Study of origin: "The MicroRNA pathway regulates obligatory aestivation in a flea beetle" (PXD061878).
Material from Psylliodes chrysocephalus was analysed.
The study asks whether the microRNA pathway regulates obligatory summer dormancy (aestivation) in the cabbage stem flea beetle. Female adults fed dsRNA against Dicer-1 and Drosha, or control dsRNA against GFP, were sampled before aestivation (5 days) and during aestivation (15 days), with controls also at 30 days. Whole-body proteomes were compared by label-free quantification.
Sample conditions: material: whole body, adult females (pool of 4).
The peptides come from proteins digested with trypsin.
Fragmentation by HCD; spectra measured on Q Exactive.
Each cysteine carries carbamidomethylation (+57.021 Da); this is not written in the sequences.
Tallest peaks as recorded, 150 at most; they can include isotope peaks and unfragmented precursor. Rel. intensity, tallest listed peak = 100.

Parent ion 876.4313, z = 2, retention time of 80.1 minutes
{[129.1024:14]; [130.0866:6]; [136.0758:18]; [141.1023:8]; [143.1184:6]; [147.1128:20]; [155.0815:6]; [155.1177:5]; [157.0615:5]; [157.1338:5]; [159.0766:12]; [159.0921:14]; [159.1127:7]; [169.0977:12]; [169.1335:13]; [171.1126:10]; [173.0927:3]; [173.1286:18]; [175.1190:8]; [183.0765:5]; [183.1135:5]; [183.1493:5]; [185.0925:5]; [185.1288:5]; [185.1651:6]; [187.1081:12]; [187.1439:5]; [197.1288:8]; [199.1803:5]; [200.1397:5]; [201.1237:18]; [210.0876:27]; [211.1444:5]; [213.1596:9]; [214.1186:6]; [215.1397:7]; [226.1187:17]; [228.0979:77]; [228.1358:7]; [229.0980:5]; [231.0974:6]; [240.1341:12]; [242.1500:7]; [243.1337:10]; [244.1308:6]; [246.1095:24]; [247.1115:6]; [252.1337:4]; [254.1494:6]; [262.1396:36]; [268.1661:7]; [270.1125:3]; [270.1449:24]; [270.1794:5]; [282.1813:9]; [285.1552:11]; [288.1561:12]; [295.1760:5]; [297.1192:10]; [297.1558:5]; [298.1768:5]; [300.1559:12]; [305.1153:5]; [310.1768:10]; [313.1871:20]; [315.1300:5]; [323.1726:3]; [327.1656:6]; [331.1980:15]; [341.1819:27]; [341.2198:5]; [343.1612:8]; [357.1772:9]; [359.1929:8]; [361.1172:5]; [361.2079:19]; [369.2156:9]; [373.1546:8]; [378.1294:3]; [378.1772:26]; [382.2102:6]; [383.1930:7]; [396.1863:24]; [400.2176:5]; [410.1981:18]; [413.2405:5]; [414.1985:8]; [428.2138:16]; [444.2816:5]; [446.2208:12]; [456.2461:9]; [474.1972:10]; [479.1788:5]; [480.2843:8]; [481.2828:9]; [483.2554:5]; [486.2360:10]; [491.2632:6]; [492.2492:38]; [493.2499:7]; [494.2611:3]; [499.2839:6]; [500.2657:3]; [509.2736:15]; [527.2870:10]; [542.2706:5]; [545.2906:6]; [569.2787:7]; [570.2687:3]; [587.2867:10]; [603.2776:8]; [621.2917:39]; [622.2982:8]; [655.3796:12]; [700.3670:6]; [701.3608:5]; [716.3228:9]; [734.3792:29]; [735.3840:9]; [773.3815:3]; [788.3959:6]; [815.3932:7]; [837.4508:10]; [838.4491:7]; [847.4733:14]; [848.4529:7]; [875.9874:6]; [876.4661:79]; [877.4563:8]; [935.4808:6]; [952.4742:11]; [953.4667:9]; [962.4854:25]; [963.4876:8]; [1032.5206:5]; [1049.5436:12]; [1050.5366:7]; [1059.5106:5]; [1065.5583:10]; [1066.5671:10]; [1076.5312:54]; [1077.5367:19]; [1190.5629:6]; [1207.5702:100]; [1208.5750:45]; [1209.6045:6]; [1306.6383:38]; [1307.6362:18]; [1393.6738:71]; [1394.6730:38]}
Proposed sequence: ASSLSVMNDIIEMVDK
How sure: confident, 99%
Alternatives: none
Precursor mass error: -0.0 ppm; Organism: Psylliodes chrysocephalus
Ion assignments: 147.1128 is y(1), 262.1396 is y(2), 361.2079 is y(3), 492.2492 is y(4), 621.2917 is y(5), 734.3792 is y(6), 962.4854 is y(8), 1076.5312 is y(9), 1207.5702 is y(10), 1306.6383 is y(11), 1393.6738 is y(12), 159.0766 is b(2), 246.1095 is b(3), 359.1929 is b(4), 446.2208 is b(5), 545.2906 is b(6), 129.1024 is y(1)-18, 130.0866 is y(1)-17, 244.1308 is y(2)-18, 603.2776 is y(5)-18, 1059.5106 is y(9)-17, 788.3959 is y(14)-18^2, 228.0979 is b(3)-18, 341.1819 is b(4)-18, 428.2138 is b(5)-18, 527.2870 is b(6)-18, 331.1980 is a(4), 159.1127 is int. SV-28, 169.0977 is int. SV-18, 173.1286 is int. SL-28, 183.1135 is int. SL-18, 187.1081 is int. SV, 201.1237 is int. SL, 215.1397 is int. IE-28, 243.1337 is int. IE, 270.1449 is int. SSL-18, 288.1561 is int. SSL, 343.1612 is int. NDI, 361.1172 is int. MND, 456.2461 is int. NDII, 247.1115 is b(3) isotope, 493.2499 is y(4) isotope, 622.2982 is y(5) isotope, 735.3840 is y(6) isotope, 963.4876 is y(8) isotope, 1077.5367 is y(9) isotope, 1208.5750 is y(10) isotope, 1307.6362 is y(11) isotope, 1394.6730 is y(12) isotope